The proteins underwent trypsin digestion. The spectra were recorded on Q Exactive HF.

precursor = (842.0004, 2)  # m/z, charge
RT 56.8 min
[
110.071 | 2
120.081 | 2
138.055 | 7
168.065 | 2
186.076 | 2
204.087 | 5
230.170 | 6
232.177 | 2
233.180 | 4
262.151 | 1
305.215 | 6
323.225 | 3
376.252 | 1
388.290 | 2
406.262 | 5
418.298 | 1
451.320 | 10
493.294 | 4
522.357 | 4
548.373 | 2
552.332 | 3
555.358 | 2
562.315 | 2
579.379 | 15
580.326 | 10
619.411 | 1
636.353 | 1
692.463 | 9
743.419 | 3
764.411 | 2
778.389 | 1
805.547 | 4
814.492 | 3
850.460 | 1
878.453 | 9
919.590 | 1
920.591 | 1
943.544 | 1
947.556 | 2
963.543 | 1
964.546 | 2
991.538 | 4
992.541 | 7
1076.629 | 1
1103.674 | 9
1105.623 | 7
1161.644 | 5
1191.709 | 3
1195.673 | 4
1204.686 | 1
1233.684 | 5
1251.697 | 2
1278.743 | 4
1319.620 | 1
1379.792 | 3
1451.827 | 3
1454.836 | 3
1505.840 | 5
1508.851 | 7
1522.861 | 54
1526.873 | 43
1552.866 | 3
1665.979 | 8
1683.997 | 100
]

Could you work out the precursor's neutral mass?
M = (m/z − 1.00728) × 2 = 1681.986 Da.

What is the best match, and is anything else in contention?
1. (tmtpro)-TSSPSNLLGAK(tmtpro) (prob. 99%)

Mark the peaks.
305.215 (tag ion) | 406.262 (b1) | 451.320 (y1) | 493.294 (b2) | 522.357 (y2) | 562.315 (b3-H2O) | 579.379 (y3) | 580.326 (b3) | 692.463 (y4) | 764.411 (b5) | 805.547 (y5) | 850.460 (a6) | 878.453 (b6) | 919.590 (y6) | 920.591 (y6 13C) | 963.543 (a7) | 991.538 (b7) | 1103.674 (y8) | 1161.644 (b9)

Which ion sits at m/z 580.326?
At m/z 580.326: b3, corresponding to the first 3 residues (TSS), charge 1+.

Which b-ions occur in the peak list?
b1, b2, b3, b5, b6, b7 and b9.

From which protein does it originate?
P2Y purinoceptor 12 (P2ry12, Q9EPX4), residues 138 to 148.